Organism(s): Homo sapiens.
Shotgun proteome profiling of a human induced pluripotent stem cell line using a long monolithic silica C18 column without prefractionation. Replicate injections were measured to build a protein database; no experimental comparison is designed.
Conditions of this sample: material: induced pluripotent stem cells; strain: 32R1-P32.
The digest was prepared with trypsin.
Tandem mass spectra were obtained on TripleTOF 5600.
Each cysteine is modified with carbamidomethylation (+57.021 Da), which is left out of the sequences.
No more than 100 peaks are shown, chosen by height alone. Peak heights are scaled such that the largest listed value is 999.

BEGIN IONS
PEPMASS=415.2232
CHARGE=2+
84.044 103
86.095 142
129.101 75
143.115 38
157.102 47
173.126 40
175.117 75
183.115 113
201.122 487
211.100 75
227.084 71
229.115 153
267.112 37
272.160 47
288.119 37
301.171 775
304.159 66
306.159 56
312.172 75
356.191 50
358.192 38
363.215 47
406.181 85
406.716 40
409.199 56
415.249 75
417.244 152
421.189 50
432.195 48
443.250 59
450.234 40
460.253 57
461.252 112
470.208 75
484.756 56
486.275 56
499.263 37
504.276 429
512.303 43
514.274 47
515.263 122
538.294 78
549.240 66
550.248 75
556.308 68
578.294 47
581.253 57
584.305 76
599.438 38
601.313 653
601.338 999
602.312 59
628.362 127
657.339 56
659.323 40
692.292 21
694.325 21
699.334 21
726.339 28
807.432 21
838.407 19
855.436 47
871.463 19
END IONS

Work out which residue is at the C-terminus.
Arginine [R].

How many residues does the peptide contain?
A total of 7 residues.

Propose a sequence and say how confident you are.
EVPSLER
Conf.: 0.95

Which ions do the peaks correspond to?
84.044 (immonium E-H2O) | 86.095 (immonium L/I) | 175.117 (y1+) | 201.122 (a2+) | 229.115 (b2+) | 301.171 (y5++) | 304.159 (y2+) | 406.716 (parent-NH3++) | 417.244 (y3+) | 486.275 (y4-H2O+) | 504.276 (y4+) | 584.305 (y5-NH3+) | 601.338 (y5+)

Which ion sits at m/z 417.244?
It is y3+ at m/z 417.244: the last 3 residues (LER), charge 1+.

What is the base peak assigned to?
m/z 601.338, ion y5+, the last 5 residues (PSLER), charge 1+.

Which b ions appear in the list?
b2.